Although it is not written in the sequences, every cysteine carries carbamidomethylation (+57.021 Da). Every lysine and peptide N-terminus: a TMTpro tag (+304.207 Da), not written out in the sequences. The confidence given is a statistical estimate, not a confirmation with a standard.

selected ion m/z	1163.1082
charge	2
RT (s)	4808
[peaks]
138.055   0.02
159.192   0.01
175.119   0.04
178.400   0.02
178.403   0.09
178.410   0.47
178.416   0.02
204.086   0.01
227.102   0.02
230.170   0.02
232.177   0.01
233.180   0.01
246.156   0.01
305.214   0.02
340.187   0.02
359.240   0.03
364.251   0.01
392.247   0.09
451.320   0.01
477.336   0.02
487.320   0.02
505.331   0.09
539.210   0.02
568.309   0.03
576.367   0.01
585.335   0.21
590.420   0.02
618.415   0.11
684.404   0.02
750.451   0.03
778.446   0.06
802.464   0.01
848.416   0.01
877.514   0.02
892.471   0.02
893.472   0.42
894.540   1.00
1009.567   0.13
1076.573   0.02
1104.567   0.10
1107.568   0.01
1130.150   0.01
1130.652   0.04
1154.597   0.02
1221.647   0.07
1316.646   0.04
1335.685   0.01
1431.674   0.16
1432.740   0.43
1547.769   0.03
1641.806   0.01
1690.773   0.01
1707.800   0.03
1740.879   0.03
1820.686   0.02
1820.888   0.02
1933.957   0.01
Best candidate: SLLCDPNPDDPLVPEIAR
Estimated probability: 0.99
Mass error: +0.5 ppm; Bond coverage: 14 of 17; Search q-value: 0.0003; Neutral mass: 2324.202 Da; Order not fixed by the main ion series: P8-D9, P11-L12, P14-E15
Peak labels:
175.12  y1
246.16  y2
359.24  y3
585.34  y5
684.40  y6
894.54  y8
1009.57  y9
1221.65  y11
1335.69  y12
1432.74  y13
1547.77  y14
1707.80  y15
1820.89  y16
1933.96  y17
392.25  b1
505.33  b2
618.42  b3
778.45  b4
893.47  b5
1104.57  b7
1316.65  b9
1431.67  b10
1641.81  b12
1740.88  b13
568.31  y5-17
877.51  y8-17
1107.57  y10-17
1690.77  y15-17
487.32  b2-18
364.25  a1
477.34  a2
590.42  a3
750.45  a4
1076.57  a7
1154.60  precursor-17^2+
227.10  internal PE
340.19  internal PEI
539.21  internal PNPDD
305.21  cleaved tag

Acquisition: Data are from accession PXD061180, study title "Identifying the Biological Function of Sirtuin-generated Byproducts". Organism(s): Homo sapiens. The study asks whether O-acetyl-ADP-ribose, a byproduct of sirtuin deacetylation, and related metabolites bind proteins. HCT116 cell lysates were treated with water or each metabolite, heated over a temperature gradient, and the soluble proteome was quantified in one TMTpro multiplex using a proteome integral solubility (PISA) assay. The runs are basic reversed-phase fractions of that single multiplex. Conditions of this sample: strain: HCT116; material: cell lysate; extract: soluble fraction after 48-58 °C heat gradient; multiplexed treatments: water control, O-acetyl-ADP-ribose, ADP-ribose, nicotinamide, NAD, AMP (1 mM each). Digestion was done with trypsin. Precursors were fragmented using HCD; instrument: Orbitrap Fusion Lumos.